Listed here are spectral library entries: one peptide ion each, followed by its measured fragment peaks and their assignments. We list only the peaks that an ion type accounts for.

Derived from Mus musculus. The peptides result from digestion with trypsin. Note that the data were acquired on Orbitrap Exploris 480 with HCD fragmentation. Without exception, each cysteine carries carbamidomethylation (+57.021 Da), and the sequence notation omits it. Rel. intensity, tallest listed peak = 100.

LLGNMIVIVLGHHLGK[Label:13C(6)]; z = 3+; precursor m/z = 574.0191
110.072[6%] <imm. H> / 172.072[23%] <int. GN> / 185.165[9%] <int. IV-28>
199.181[100%] <a2> / 210.154[8%] <y2> / 213.159[10%] <int. IV>
227.176[21%] <b2> / 245.133[7%] <int. MI> / 246.092[6%] <int. NM>
251.151[6%] <int. HL> / 285.157[13%] <int. LGN> / 303.112[42%] <int. GNM>
323.239[6%] <y3> / 326.245[5%] <int. IVI> / 416.197[22%] <int. LGNM>
460.298[18%] <y4> / 490.315[4%] <y9^2+> / 501.288[5%] <a5>
512.257[6%] <b5-17> / 529.283[7%] <b5> / 539.843[4%] <y10^2+>
597.357[9%] <y5> / 654.379[37%] <y6> / 747.441[8%] <y14^2+>
747.941[9%] <y14^2+ iso1> / 767.463[35%] <y7> / 866.533[40%] <y8>
979.616[49%] <y9> / 1078.686[50%] <y10> / 1191.766[11%] <y11>
Estimated confidence: high

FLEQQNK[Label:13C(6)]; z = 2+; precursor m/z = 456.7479
120.081[100%] <imm. F> / 135.123[18%] <y1-18> / 153.134[5%] <y1>
233.165[42%] <a2> / 261.161[7%] <b2> / 267.178[9%] <y2>
377.225[5%] <y3-18> / 378.206[90%] <y3-17> / 395.236[6%] <y3>
506.268[7%] <y4-17> / 523.299[9%] <y4> / 634.327[13%] <y5-18>
652.339[39%] <y5> / 765.423[11%] <y6>
Estimated confidence: high

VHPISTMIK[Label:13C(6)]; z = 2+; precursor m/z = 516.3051
110.071[47%] <imm. H> / 135.123[24%] <y1-18> / 136.106[8%] <y1-17>
153.133[14%] <y1> / 209.140[29%] <a2> / 237.135[91%] <b2>
266.218[6%] <y2> / 298.178[6%] <int. PIS> / 302.116[4%] <int. STM-18>
320.131[5%] <int. STM> / 397.258[5%] <y3> / 399.223[13%] <int. PIST>
466.768[7%] <y8^2+> / 498.305[5%] <y4> / 530.264[20%] <int. PISTM>
585.340[17%] <y5> / 643.350[10%] <int. PISTMI> / 698.420[5%] <y6>
777.465[4%] <y7-18> / 795.475[100%] <y7>
Estimated confidence: high